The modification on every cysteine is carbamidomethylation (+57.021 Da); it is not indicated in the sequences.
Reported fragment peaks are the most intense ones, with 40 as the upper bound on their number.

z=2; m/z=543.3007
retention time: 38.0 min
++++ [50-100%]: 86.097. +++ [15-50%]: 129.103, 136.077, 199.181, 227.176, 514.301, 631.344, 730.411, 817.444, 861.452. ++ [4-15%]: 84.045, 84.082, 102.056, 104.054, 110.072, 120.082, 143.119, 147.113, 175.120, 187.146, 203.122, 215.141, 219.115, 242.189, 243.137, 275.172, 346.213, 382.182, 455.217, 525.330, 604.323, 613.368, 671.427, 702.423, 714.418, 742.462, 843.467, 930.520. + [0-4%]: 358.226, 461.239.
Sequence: (fo)-TLETVPLER, probability 80%
Neutral mass: 1084.587 Da
Assignments: E-H2O immonium = 84.045; L/I immonium = 86.097; a1 = 102.056; y1 = 175.120; a2 = 215.141; b2 = 243.137; b4-H2O = 455.217; y4 = 514.301; y5 = 613.368; y6 = 714.418; y7 = 843.467

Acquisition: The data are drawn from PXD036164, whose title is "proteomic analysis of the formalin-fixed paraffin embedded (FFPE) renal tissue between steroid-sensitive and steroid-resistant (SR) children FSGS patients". Sample origin: Homo sapiens. FFPE sections deparaffinized (xylene, ethanol series), lysed/reduced/alkylated at 99°C, trypsin digested, C18 desalted; EASY-nLC 1200 C18 75 min gradient on Q Exactive HF-X, DDA, HCD. The sample: material: kidney biopsy, formalin-fixed paraffin-embedded; clinical group: focal segmental glomerulosclerosis (children). The protease here was trypsin. The technique used to fragment the peptides was HCD.